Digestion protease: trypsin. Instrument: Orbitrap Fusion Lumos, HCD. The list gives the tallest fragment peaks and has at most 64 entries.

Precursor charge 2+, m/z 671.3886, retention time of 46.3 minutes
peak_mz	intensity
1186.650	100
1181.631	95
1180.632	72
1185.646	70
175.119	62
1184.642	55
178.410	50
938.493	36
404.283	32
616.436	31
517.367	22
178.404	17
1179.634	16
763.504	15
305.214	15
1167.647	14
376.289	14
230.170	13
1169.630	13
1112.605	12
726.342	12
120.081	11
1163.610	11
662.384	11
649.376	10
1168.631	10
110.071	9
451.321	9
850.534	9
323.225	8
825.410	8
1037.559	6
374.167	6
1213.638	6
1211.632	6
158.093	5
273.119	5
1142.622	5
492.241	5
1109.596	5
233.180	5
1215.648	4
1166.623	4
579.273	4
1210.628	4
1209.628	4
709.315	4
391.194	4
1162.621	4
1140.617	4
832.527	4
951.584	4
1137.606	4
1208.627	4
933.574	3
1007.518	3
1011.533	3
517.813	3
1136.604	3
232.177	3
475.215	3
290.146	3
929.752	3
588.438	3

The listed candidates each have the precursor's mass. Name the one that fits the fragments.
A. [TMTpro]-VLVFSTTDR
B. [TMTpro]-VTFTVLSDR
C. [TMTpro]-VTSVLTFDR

Answer: A

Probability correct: 99%
Fragment annotation: 175.119 (y(1)), 290.146 (y(2)), 391.194 (y(3)), 492.241 (y(4)), 579.273 (y(5)), 726.342 (y(6)), 825.410 (y(7)), 938.493 (y(8)), 404.283 (b(1)), 517.367 (b(2)), 616.436 (b(3)), 763.504 (b(4)), 850.534 (b(5)), 951.584 (b(6)), 158.093 (y(1)-NH3), 273.119 (y(2)-NH3), 374.167 (y(3)-NH3), 475.215 (y(4)-NH3), 709.315 (y(6)-NH3), 832.527 (b(5)-H2O), 933.574 (b(6)-H2O), 376.289 (a(1)), 588.438 (a(3)), 662.384 (prec-H2O 2+), 120.081 (imm. F), 305.214 (whole tag)